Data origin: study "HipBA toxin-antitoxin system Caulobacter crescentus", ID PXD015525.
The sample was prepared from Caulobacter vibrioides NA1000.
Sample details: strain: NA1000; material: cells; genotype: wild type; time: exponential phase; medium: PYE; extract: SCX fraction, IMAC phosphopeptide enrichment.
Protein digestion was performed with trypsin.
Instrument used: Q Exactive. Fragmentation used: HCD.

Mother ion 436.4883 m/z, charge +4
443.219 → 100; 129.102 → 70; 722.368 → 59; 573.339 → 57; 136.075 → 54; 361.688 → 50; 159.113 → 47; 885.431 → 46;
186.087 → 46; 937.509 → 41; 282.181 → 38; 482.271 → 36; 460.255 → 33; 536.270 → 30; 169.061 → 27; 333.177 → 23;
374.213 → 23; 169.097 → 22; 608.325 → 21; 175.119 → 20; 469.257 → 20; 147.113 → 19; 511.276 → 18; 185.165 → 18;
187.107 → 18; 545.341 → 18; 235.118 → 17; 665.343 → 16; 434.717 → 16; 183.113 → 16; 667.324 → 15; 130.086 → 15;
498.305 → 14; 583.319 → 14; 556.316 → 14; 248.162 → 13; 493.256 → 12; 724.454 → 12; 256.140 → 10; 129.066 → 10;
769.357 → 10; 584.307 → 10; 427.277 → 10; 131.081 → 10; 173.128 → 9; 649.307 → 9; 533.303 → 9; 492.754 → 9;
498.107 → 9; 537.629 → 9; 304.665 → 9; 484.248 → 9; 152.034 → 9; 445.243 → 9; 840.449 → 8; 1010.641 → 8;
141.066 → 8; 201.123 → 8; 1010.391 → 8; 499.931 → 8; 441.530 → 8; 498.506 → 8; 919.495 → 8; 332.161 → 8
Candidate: KYPAIVSVYGGPHAQR
Conf.: very high, 99%
Modifications: none
Molecular formula: C80H123N23O21
Calculated monoisotopic mass: 1741.9264 Da
Error: -1.3 ppm
Bonds covered: 11 of 15
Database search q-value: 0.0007
From protein: Xaa-pro dipeptidyl-peptidase (CCNA_02237, A0A0H3CBJ5)
Protein positions: 513-528
Measured neutral mass: 1741.924 Da
Order not shown by the fragments: K1-A4, A14-Q15
Ion assignments: y1 (175.119); y3 (374.213); y4 (511.276); y4++ (256.140); y5 (608.325); y5++ (304.665); y6 (665.343); y6++ (333.177); y7 (722.368); y7++ (361.688); y8 (885.431); y8++ (443.219); y9++ (492.754); y10++ (536.270); b4 (460.255); b5 (573.339); b5-NH3 (556.316); a5 (545.341); int VS-CO (159.113); int PA (169.097); int VS (187.107); int PH (235.118); int PAI (282.181); int YPA (332.161); int YPAI (445.243); immonium Y (136.075)